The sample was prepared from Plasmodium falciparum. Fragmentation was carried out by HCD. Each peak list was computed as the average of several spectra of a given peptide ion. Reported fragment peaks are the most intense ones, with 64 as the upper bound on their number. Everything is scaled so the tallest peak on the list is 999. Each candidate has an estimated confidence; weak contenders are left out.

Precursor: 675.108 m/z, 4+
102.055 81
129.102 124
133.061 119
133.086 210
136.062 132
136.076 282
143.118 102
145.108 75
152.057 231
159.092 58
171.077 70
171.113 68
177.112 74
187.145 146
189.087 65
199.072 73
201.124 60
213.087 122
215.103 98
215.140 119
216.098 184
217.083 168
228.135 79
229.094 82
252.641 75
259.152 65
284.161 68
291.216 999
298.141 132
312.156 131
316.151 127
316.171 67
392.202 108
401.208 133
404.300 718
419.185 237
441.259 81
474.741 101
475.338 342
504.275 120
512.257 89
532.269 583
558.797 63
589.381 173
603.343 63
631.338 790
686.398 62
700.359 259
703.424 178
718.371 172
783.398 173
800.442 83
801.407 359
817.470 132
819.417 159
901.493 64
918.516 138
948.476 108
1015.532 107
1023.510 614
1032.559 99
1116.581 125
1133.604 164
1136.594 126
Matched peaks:
m/z 291.216: y1
m/z 631.338: b4
m/z 404.300: y2
m/z 1023.510: b8
m/z 532.269: b3
m/z 801.407: b6-H2O
m/z 475.338: y3
m/z 700.359: b5-H2O
m/z 419.185: b2
m/z 216.098: internal-TN
m/z 703.424: y5
m/z 589.381: y4
m/z 718.371: b5
m/z 217.083: internal-DT
m/z 1133.604: y9
m/z 819.417: b6
m/z 187.145: internal-TI-CO
m/z 918.516: y7
m/z 817.470: y6
m/z 298.141: internal-VDT-H2O
m/z 316.151: internal-VDT
m/z 1136.594: b9
m/z 1116.581: y9-NH3
m/z 504.275: a3
m/z 215.140: internal-TI
m/z 948.476: b7-H2O
m/z 1015.532: y8-NH3
m/z 143.118: internal-GL-CO
m/z 1032.559: y8
m/z 215.103: internal-VD
m/z 800.442: y6-NH3
m/z 229.094: internal-NN
m/z 145.108: tag ion
m/z 199.072: internal-DT-H2O
m/z 171.077: internal-ST-H2O
m/z 171.113: internal-GL
m/z 189.087: internal-ST
m/z 259.152: b1
m/z 901.493: y7-NH3
m/z 603.343: a4
m/z 558.797: y9-NH3++
m/z 686.398: y5-NH3
Assignment: [iTRAQ4plex]-NC[Carbamidomethyl]LVSTFGLVDTITNTNNNALK[iTRAQ4plex]
Posterior probability: 0.99
Modified residues: an iTRAQ 4-plex tag on the N-terminus, carbamidomethylation on C2 and an iTRAQ 4-plex tag on K22; Chemical formula: C110[13C]6H193N31[15N]2O38S; Calculated mass: 2696.4047 Da; Intensity explained: 77%; Bond coverage: 17 of 21